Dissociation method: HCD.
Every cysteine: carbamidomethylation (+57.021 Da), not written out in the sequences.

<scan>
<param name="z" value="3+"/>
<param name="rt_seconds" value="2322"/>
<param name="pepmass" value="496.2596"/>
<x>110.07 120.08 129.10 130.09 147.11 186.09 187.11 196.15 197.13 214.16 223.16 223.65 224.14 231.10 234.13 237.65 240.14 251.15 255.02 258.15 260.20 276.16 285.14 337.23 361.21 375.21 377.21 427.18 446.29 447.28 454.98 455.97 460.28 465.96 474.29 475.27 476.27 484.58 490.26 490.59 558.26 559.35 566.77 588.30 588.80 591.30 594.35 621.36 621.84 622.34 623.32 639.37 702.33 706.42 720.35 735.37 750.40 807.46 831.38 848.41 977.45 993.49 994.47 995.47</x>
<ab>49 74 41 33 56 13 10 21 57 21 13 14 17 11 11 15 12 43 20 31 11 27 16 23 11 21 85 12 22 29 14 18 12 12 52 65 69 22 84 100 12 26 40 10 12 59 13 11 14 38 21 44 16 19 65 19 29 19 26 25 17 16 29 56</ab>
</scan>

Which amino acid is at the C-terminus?
K, lysine.

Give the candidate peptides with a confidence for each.
QLLHFQEDVTEK
Reliability: high, 99%

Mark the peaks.
prec-H2O 3+ 13C: 490.59
y3: 377.21
prec-H2O 3+: 490.26
F immonium: 120.08
y4: 476.27
b4-NH3: 475.27
y6: 720.35
y5: 591.30
y1: 147.11
y8: 995.47
b4-H2O: 474.29
H immonium: 110.07
b5: 639.37
internal-LH: 251.15
y1-H2O: 129.10
y9 2+: 566.77
b5-NH3: 622.34
y1-NH3: 130.09
y2-H2O: 258.15
b6-NH3: 750.40
b8-NH3: 994.47
y2: 276.16
y7-NH3: 831.38
y7: 848.41
b3-H2O: 337.23
b6-H2O 2+: 375.21
y10 2+: 623.32
a2: 214.16
b2-H2O: 224.14
internal-HF: 285.14
y6-H2O: 702.33
b8-H2O: 993.49
b4-H2O 2+: 237.65
internal-LH-CO: 223.16
y9-NH3 2+: 558.26
b5-H2O: 621.36
internal-TE: 231.10

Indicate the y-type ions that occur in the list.
y1, y2, y3, y4, y5, y6, y7, y8, y9 and y10.

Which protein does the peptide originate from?
Myosin light chain kinase 3 (MYLK3, Q32MK0), residues 38 to 49.